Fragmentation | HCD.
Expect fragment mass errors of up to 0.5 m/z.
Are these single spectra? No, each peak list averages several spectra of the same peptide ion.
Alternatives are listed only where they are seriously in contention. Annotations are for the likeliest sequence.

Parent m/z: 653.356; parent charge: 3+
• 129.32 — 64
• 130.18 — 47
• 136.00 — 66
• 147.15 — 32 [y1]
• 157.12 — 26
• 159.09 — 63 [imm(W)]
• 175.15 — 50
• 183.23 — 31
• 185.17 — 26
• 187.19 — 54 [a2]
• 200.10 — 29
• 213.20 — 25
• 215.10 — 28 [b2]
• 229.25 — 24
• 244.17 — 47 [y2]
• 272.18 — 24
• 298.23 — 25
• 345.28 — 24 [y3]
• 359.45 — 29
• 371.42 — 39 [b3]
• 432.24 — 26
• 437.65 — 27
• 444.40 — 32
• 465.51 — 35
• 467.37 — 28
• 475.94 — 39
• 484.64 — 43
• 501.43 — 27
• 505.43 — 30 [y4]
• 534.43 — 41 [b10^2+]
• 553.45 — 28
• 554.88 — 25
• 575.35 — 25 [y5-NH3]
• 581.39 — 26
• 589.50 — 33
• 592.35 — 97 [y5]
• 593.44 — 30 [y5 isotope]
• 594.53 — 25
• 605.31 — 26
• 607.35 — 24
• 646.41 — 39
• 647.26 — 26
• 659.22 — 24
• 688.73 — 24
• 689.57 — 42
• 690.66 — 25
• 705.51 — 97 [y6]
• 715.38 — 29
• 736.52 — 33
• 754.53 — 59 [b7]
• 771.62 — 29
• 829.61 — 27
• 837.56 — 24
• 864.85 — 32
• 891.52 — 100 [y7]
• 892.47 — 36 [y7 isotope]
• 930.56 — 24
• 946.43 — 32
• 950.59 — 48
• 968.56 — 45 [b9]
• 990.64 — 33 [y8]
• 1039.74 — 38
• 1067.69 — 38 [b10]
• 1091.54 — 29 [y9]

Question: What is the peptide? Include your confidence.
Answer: TLRPGQTLTVWLSC[Carbamidomethyl]TPK
Conf.: near certain, 99%
Runners-up: none

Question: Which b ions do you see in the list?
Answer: b2, b3, b7, b9 and b10.

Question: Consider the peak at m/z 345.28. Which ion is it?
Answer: At m/z 345.28: y3, corresponding to the last 3 residues (TPK), charge 1+.

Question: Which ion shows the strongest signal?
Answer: The annotation at m/z 891.52 is y7, which stands for the last 7 residues (WLSCTPK), charge 1+.

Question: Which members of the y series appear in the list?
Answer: y1, y2, y3, y4, y5, y6, y7, y8 and y9.